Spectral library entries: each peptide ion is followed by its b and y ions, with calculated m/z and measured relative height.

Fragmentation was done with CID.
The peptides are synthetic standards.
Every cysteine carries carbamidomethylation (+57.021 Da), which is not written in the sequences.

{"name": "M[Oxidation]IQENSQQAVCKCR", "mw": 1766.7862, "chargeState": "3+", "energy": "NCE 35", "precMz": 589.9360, "masses": [261.127,361.675,389.185,397.194,461.223,518.228,525.253,568.769,623.275,625.790,690.311,754.341,793.381,810.883], "heights": [6.00,2.00,4.00,2.00,2.00,2.00,3.00,45.00,2.00,11.00,36.01,100.00,1.00,8.00], "assignment": ["b2","y5++","b3","y6++","y7++","b4","y8++","y9++","y4","y10++","y11++","y12++","y6","y13++"]}

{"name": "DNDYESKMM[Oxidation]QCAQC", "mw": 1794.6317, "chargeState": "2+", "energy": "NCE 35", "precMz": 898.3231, "masses": [307.107,345.104,378.144,492.192,508.167,538.175,629.739,637.210,666.233,709.755,724.242,726.275,745.273,783.788,809.303,813.269,840.810,852.337,944.309,983.378,1072.404,1130.413,1159.436,1258.471,1288.479,1418.502,1451.542,1489.539,1617.598], "heights": [11.00,10.00,9.00,1.00,7.00,26.00,2.00,22.00,20.00,5.00,15.00,11.00,9.00,11.00,100.00,24.00,17.00,18.99,27.00,27.00,17.00,37.99,37.99,43.99,14.00,17.00,3.00,32.01,11.00], "assignment": ["y2","b3","y3","b8++","b4","y4","b10++","b5","y5","b11++","b6","y11++","b12++","y12++","b13++","y6","y13++","b7","y7","b8","y8","b9","y9","b10","y10","b11","y11","b12","b13"]}

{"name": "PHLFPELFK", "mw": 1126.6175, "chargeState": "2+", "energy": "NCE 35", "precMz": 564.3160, "masses": [235.119,294.181,348.203,407.265,495.271,515.790,536.308,633.361,721.367,780.429,834.451,893.513,981.519,1030.572], "heights": [75.98,3.00,11.00,7.00,7.00,79.00,3.00,20.00,6.00,54.98,7.00,100.00,8.00,2.00], "assignment": ["b2","y2","b3","y3","b4","y8++","y4","y5","b6","y6","b7","y7","b8","y8"]}

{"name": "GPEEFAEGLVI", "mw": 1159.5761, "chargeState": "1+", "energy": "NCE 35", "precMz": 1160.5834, "masses": [560.235,601.356,631.272,748.424,760.315,817.336,930.420,1029.489,1103.562], "heights": [2.00,1.00,4.00,2.00,9.00,5.00,46.00,100.00,1.00], "assignment": ["b5","y6","b6","y7","b7","b8","b9","b10","y10"]}

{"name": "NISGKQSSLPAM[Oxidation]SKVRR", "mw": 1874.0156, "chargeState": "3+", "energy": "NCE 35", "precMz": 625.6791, "masses": [228.134,480.774,537.316,580.832,615.811,688.377,752.425,780.936,792.451,802.405,824.452,850.959], "heights": [3.00,3.00,1.00,3.00,1.00,21.00,3.00,11.00,29.00,8.00,100.00,5.00], "assignment": ["b2","y8++","y9++","y10++","b12++","y12++","y13++","y14++","y6","b8","y15++","b16++"]}

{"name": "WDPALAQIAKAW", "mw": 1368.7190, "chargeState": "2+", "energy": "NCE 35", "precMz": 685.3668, "masses": [205.097,276.134,302.114,404.229,470.203,475.266,534.814,547.803,583.287,588.350,592.327,654.325,716.409,782.383,787.446,895.467,900.530,966.504,971.567,1068.620,1094.599,1165.636], "heights": [5.00,12.00,5.00,13.00,2.00,11.00,100.00,2.00,34.01,8.00,4.00,28.00,9.00,8.00,17.00,11.00,5.00,18.01,2.00,22.00,18.99,31.01], "assignment": ["y1","y2","b2","y3","b4","y4","y10++","b10++","b5","y5","y11++","b6","y6","b7","y7","b8","y8","b9","y9","y10","b10","b11"]}

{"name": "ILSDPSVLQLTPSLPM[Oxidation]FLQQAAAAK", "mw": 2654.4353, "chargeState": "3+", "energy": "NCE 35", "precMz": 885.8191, "masses": [280.164,289.187,360.224,429.234,431.261,474.269,526.287,547.787,559.320,596.313,613.319,652.855,687.378,696.371,712.388,744.898,795.421,800.462,825.472,851.963,915.993,947.531,953.530,972.535,1065.585,1066.614,1094.566,1114.111,1167.662,1171.625,1191.619,1215.141,1264.715,1271.683,1351.747,1464.831,1488.788], "heights": [1.00,2.00,6.00,6.00,5.00,2.00,1.00,2.00,6.00,42.99,2.00,7.00,10.00,5.00,21.00,100.00,74.02,13.00,17.00,18.99,24.00,8.00,15.00,31.01,5.00,33.01,4.00,13.00,50.00,7.00,56.01,9.00,2.00,4.00,4.00,21.00,10.00], "assignment": ["y6++","y3","y4","b4","y5","y9++","b5","y10++","y6","y11++","b6","y12++","y7","y13++","b7","y14++","y15++","y8","b8","y16++","y17++","y9","b9","y18++","y20++","b10","y10","y21++","b11","y22++","y11","y23++","b12","y24++","b13","b14","y14"]}

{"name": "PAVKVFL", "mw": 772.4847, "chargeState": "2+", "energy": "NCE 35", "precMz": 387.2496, "masses": [132.102,169.097,268.166,279.170,321.702,338.723,378.239,396.261,495.329,506.334,605.402,642.397,676.439], "heights": [11.11,17.77,6.67,20.00,46.66,6.67,100.00,22.22,8.89,8.89,46.66,8.89,24.44], "assignment": ["y1","b2","b3","y2","b6++","y6++","y3","b4","b5","y4","y5","b6","y6"]}